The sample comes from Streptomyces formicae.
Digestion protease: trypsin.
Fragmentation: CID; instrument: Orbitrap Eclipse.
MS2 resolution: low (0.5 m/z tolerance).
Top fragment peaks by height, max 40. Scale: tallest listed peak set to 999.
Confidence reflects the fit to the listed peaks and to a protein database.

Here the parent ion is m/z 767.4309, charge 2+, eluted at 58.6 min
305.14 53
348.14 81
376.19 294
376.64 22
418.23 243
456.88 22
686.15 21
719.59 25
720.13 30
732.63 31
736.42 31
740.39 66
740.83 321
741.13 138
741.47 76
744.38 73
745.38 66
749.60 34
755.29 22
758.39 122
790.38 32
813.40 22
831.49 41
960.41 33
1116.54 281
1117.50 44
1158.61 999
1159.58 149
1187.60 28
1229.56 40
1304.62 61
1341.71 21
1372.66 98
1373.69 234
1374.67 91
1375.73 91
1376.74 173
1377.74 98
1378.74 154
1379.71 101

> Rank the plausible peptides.
- (tmtpro)-APTGLSVADATAR (99%)

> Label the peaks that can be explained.
a(1): 348.14
b(1): 376.19
y(4): 418.23
b(5): 744.38
parent-H2O++: 758.39
y(8): 790.38
b(6)-H2O: 813.40
b(6): 831.49
y(10): 960.41
b(9): 1116.54
b(9) isotope: 1117.50
y(12): 1158.61
y(12) isotope: 1159.58
b(10): 1187.60
b(12)-H2O: 1341.71

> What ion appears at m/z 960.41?
The ion observed at m/z 960.41 is y(10). It represents the last 10 residues (GLSVADATAR), charge 1+.

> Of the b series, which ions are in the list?
b1, b5, b6, b9 and b10.

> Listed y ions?
y4, y8, y10 and y12.

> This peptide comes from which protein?
chitinase (KY5_0974, A0A291Q306), residues 157 to 169.